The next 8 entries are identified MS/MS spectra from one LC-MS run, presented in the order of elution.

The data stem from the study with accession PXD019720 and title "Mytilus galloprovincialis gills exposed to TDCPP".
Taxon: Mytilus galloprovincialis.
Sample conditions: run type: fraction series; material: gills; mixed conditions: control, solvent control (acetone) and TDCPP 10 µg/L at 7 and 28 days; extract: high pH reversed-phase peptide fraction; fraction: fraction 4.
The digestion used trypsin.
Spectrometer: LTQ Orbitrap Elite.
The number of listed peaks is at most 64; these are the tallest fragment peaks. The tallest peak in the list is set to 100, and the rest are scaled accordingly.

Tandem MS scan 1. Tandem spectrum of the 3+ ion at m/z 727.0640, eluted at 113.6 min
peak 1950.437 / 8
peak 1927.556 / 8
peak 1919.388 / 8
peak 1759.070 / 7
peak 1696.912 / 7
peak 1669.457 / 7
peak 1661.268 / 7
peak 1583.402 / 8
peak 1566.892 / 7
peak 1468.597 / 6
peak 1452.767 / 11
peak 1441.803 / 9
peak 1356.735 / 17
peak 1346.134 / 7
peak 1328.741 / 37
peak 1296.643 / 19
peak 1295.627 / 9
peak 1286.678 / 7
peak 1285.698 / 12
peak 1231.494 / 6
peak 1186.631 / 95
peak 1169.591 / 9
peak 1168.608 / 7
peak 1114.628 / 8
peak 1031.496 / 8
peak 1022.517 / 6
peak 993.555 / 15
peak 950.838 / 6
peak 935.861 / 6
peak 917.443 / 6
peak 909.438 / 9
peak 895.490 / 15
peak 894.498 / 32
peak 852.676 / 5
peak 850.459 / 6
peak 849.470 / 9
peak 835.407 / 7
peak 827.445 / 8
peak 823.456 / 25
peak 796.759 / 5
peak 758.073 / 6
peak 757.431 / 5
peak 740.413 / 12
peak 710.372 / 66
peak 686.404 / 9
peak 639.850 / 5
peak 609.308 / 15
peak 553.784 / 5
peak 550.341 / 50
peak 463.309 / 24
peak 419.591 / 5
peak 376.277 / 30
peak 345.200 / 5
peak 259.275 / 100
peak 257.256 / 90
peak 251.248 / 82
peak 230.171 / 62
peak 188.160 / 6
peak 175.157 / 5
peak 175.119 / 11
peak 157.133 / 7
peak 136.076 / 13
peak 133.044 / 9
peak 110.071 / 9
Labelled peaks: 376.277 -> y1+ +K[TMT6plex] | 463.309 -> y2+ +S | 550.341 -> y3+ +S | 710.372 -> y4+ +C[Carbamidomethyl] | 823.456 -> y5+ +L | 894.498 -> y6+ +A | 993.555 -> y7+ +V | 1186.631 -> b8+ | 1285.698 -> b9+ +V | 1356.735 -> b10+ +A | 740.413 -> b4-NH3+ | 827.445 -> b5-NH3+ | 1168.608 -> b8-H2O+ | 1328.741 -> a10+ | 133.044 -> C(cam) immonium | 230.171 -> cleaved tag
Possible peptides: {"[TMT6plex]-ERLESLNDVALC[Carbamidomethyl]SSK[TMT6plex]": "confident"}
Protein: Stalled ribosome sensor GCN1-like N-terminal domain-containing protein (MGAL_10B058950, A0A8B6DES8)
Location: 27-41
Residues the ladder does not order: E1-D8

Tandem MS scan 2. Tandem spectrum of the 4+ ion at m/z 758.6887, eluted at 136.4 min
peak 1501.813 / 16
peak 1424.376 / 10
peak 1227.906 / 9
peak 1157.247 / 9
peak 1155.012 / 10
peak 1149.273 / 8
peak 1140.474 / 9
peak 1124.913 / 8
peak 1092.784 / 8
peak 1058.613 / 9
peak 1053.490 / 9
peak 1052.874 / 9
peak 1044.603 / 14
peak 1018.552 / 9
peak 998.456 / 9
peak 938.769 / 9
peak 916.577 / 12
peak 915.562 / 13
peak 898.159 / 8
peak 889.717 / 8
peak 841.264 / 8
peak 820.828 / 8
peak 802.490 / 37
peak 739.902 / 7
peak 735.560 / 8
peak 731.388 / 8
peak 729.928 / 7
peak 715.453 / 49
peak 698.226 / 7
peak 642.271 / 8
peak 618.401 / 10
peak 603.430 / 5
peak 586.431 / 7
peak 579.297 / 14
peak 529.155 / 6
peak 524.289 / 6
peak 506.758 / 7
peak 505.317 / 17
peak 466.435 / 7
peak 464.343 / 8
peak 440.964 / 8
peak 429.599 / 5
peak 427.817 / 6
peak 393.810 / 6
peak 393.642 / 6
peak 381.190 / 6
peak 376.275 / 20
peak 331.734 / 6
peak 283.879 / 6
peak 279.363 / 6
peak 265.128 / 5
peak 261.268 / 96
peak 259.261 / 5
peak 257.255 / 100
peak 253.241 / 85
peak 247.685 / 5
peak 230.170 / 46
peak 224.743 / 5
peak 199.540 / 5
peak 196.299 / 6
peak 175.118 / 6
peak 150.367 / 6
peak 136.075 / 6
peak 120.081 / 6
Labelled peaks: 376.275 -> y1+ +K[TMT6plex] | 505.317 -> y2+ +E | 618.401 -> y3+ +L | 715.453 -> y4+ +P | 802.490 -> y5+ +S | 915.562 -> y6+ +L | 1044.603 -> y7+ +E | 1501.813 -> b9+ | 230.170 -> cleaved tag
Possible peptides: {"[TMT6plex]-DK[TMT6plex]LESQNDLEK[TMT6plex]ELSPLEK[TMT6plex]": "probable"}
Protein: Mitochondrial import receptor subunit TOM70 (MGAL_10B059104, A0A8B6EBS0)
Location: 87-104
Residues the ladder does not order: D1-L9, E10-K11

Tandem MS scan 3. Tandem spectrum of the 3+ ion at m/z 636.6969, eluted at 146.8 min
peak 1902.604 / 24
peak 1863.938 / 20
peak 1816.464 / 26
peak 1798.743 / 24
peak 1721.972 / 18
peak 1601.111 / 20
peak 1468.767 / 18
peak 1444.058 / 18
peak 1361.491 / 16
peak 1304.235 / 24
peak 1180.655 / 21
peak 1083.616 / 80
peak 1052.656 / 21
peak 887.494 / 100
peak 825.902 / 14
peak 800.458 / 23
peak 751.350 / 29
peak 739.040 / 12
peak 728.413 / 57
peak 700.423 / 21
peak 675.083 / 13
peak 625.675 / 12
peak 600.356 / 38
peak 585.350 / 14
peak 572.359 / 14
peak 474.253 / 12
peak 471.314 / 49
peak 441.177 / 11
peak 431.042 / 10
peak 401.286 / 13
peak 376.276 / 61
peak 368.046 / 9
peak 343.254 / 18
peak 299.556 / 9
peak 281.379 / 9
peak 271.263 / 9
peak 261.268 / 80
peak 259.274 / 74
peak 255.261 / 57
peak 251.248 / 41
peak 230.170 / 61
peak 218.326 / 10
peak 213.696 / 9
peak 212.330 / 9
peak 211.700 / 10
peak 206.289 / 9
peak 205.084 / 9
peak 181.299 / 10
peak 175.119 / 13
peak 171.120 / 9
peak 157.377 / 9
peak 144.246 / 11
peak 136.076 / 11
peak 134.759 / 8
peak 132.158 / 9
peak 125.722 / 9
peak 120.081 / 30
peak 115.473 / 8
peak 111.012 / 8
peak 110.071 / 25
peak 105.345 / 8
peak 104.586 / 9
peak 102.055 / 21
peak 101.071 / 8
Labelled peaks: 175.119 -> y1+ +R | 401.286 -> y3+ +LL | 800.458 -> y7+ | 887.494 -> y8+ +S | 1083.616 -> y10+ +PV | 343.254 -> b1+ +[TMT6plex]-I | 471.314 -> b2+ +Q | 600.356 -> b3+ +E | 728.413 -> b4+ +Q | 572.359 -> a3+ | 700.423 -> a4+ | 101.071 -> Q immonium | 102.055 -> E immonium | 230.170 -> cleaved tag
Possible peptides: {"[TMT6plex]-IQEQPPVSGNLDLLR": "confident"}
Protein: Dystonin (MGAL_10B005240, A0A8B6H9N8)
Location: 2783-2797
Residues the ladder does not order: P6-V7, G9-D12

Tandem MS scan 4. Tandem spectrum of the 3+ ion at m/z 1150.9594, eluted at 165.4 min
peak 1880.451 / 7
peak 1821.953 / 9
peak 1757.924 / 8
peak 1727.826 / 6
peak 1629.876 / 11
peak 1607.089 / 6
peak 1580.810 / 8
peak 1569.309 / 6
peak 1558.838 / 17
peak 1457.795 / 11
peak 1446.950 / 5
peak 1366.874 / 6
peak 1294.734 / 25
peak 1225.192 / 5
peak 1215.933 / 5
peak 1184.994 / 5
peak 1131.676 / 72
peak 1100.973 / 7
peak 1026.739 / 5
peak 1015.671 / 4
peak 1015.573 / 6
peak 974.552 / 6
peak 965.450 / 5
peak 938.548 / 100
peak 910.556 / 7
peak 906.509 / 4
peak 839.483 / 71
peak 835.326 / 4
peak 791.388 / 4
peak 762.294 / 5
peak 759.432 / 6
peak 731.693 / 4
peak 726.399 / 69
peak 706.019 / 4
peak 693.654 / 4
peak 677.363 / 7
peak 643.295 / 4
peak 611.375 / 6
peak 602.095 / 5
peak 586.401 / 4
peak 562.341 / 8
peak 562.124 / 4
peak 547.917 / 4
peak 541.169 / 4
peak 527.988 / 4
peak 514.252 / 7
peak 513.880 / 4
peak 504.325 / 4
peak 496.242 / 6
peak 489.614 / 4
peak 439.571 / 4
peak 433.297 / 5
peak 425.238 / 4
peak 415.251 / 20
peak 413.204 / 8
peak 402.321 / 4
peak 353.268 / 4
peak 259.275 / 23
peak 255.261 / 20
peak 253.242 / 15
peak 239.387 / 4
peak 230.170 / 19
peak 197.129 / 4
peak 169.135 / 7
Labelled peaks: 433.297 -> y2+ +GK[TMT6plex] | 562.341 -> y3+ +E | 677.363 -> y4+ +D | 1131.676 -> y6+ +PK[TMT6plex] | 1294.734 -> y7+ +Y | 1457.795 -> y8+ +Y | 1558.838 -> y9+ +T | 1629.876 -> y10+ +A | 1757.924 -> y11+ +Q | 415.251 -> b2+ +[TMT6plex]-AN | 611.375 -> b4+ +PV | 726.399 -> b5+ +D | 839.483 -> b6+ +L | 938.548 -> b7+ +V | 1580.810 -> b13+ | 1821.953 -> b15+ +IQ | 910.556 -> a7+ | 169.135 -> int. PV-CO | 197.129 -> int. PV | 413.204 -> int. PVSE | 425.238 -> int. PVDL | 514.252 -> int. PVSET | 643.295 -> int. PVSETE | 230.170 -> cleaved tag
Possible peptides: {"[TMT6plex]-ANPVDLVPVSETEIQATYYPK[TMT6plex]DEGK[TMT6plex]": "confident"}
Protein: Calponin-homology (CH) domain-containing protein (MGAL_10B092334B, A0A8B6CEG0)
Location: 1626-1650
Residues the ladder does not order: A1-N2, P3-V4, P8-E13, P20-K21, G24-K25

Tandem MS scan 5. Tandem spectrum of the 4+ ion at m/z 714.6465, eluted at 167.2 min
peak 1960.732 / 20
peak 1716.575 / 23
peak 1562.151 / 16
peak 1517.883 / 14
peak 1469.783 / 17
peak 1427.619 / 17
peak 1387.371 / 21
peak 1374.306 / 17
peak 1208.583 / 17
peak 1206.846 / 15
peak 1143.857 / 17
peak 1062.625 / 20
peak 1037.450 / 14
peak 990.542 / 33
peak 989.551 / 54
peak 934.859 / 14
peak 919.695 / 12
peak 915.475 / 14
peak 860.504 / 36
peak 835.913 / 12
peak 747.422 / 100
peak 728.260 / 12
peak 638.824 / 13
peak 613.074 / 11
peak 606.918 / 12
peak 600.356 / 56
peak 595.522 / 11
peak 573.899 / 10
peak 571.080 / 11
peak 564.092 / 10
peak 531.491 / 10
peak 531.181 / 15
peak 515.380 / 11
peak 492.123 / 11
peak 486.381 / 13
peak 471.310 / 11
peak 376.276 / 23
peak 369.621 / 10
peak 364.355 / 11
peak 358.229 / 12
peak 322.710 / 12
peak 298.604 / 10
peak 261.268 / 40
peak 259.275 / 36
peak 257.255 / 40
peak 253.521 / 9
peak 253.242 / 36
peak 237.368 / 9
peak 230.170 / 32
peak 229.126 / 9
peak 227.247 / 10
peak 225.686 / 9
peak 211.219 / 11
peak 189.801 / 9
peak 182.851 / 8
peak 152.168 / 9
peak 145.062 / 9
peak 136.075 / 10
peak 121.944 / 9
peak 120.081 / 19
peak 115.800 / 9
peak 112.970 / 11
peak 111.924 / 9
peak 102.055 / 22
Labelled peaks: 376.276 -> y1+ +K[TMT6plex] | 358.229 -> b1+ +[TMT6plex]-Q | 471.310 -> b2+ +L | 600.356 -> b3+ +E | 747.422 -> b4+ +F | 860.504 -> b5+ +L | 989.551 -> b6+ +E | 102.055 -> E immonium | 120.081 -> F immonium | 136.075 -> Y immonium | 230.170 -> cleaved tag
Possible peptides: {"[TMT6plex]-QLEFLEVQEEYIK[TMT6plex]DEQK[TMT6plex]": "probable"}
Protein: 26S proteasome regulatory subunit 6B (MGAL_10B004106, A0A8B6BZU0)
Location: 49-65
Residues the ladder does not order: V7-Q16

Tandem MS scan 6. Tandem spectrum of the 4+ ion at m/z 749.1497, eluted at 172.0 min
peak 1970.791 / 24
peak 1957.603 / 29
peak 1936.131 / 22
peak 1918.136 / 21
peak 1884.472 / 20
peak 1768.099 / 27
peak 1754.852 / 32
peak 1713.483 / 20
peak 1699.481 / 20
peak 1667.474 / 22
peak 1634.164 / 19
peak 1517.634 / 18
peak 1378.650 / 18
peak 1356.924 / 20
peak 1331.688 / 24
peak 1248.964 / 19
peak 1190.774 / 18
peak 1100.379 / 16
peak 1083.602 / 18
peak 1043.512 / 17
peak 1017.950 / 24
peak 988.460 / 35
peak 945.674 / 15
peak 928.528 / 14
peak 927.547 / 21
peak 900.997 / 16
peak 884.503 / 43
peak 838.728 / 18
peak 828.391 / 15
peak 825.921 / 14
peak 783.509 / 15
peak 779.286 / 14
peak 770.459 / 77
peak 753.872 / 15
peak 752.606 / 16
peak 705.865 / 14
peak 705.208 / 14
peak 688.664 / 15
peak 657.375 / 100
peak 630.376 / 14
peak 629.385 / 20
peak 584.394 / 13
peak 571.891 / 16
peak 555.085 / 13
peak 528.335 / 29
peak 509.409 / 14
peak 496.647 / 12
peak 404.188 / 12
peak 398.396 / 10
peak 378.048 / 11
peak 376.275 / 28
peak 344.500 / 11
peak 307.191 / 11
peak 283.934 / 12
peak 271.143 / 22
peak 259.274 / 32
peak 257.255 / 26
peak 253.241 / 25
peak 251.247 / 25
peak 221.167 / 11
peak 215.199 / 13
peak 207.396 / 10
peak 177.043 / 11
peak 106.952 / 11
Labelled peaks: 376.275 -> y1+ +K[TMT6plex] | 528.335 -> b3+ +[TMT6plex]-AIN | 657.375 -> b4+ +E | 770.459 -> b5+ +L | 884.503 -> b6+ +N | 1083.602 -> b8+ +AQ | 629.385 -> a4+
Possible peptides: {"[TMT6plex]-AINELNAQYATEVDRIQAEMQK[TMT6plex]": "probable"}
Protein: Uncharacterized protein (MGAL_10B077567, A0A8B6HIW0)
Location: 291-312
Residues the ladder does not order: A1-N3, A7-Q8, Y9-Q21

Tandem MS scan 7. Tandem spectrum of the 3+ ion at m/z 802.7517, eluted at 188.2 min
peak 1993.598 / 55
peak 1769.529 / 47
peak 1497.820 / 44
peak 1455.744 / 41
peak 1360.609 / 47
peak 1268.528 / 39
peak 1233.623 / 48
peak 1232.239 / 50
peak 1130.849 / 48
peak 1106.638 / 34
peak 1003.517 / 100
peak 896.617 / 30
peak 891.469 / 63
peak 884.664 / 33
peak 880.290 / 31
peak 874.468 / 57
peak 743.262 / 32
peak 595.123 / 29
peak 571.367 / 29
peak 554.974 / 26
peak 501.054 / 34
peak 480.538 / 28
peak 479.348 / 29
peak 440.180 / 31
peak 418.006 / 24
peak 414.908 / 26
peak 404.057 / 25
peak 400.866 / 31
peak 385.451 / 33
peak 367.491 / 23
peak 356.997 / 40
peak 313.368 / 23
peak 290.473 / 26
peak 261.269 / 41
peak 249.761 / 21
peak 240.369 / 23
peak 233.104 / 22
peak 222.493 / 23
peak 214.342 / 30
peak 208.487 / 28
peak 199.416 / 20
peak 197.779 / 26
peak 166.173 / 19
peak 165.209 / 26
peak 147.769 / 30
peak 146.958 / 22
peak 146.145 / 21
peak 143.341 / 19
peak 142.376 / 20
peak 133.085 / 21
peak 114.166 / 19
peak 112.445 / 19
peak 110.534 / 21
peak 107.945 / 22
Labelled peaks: 891.469 -> y8+ | 1233.623 -> y11+ +NDL | 571.367 -> b3+ +[TMT6plex]-VIE | 874.468 -> b6+ +STD | 1003.517 -> b7+ +E
Possible peptides: {"[TMT6plex]-VIESTDELGNDLSGVMTLQR": "probable"}
Protein: Spectrin beta chain (MGAL_10B079156, A0A8B6DFL6)
Location: 976-995
Residues the ladder does not order: V1-E3, S4-D6, L8-G9, N10-L12, S13-R20

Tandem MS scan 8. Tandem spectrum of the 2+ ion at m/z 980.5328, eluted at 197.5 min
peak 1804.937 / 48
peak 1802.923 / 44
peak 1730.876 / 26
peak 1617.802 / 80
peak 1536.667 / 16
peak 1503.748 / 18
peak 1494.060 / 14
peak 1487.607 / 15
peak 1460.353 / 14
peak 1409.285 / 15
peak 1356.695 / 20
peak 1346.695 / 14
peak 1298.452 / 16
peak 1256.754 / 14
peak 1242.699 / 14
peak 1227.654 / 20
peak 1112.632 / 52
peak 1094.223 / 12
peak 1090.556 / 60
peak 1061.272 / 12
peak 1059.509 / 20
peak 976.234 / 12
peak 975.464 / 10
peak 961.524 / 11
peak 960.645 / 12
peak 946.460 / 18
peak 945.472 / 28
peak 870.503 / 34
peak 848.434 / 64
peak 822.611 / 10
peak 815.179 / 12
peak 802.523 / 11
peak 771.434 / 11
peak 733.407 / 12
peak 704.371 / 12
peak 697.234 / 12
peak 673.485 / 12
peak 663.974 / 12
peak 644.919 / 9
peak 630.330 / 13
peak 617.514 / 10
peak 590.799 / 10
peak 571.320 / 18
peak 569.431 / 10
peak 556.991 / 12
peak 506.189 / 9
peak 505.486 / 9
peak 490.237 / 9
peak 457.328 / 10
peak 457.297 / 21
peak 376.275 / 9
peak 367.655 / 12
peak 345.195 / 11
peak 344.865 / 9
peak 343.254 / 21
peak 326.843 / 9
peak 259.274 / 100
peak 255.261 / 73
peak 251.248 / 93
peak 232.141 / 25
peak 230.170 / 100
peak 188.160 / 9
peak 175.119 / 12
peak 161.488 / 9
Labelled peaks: 175.119 -> y1+ +R | 232.141 -> y2+ +G | 571.320 -> y5+ +PIE | 771.434 -> y7+ +IS | 870.503 -> y8+ +V | 1112.632 -> y10+ +LE | 1227.654 -> y11+ +D | 1356.695 -> y12+ +E | 1617.802 -> y14+ +NF | 343.254 -> b1+ +[TMT6plex]-I | 457.297 -> b2+ +N | 733.407 -> b4+ +FE | 848.434 -> b5+ +D | 961.524 -> b6+ +L | 1090.556 -> b7+ +E | 506.189 -> int. NFED | 230.170 -> cleaved tag
Possible peptides: {"[TMT6plex]-INFEDLEVISPIEGR": "confident"}
Protein: dolichyl-diphosphooligosaccharide--protein glycotransferase (MGAL_10B040928, A0A8B6GD52)
Location: 780-794
Residues the ladder does not order: I9-S10, P11-E13